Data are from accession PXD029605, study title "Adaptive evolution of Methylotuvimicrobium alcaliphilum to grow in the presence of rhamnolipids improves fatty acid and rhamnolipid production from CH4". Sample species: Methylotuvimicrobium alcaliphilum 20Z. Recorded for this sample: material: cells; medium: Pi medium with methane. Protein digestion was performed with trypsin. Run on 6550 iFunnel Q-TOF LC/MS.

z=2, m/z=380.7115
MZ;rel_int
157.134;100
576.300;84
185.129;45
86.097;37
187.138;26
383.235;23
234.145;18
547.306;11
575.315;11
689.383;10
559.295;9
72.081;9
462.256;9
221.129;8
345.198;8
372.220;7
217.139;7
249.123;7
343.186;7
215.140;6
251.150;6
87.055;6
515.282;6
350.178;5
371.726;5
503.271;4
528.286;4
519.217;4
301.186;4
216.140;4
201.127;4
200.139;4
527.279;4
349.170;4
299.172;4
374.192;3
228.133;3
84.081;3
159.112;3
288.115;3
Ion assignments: 157.134 is a2, 576.300 is y5, 185.129 is b2, 86.097 is Imm-L/I, 234.145 is y2, 689.383 is y6, 462.256 is y4, 345.198 is y6^2, 87.055 is Imm-N, 200.139 is LN-CO internal, 527.279 is b5, 349.170 is y3, 299.172 is b3, 228.133 is LN internal, 84.081 is Imm-K-NH3
Sequence: ALNLDSK (0.99)
Mods: none; Elemental formula: C32H57N9O12; Bond coverage: 5 of 6; Protein match: Large ribosomal subunit protein uL10 (rplJ, G4STN0); Location: 2-8; Organism: Methylotuvimicrobium alcaliphilum; Observed mass: 759.408 Da; Order not shown by the fragments: S6-K7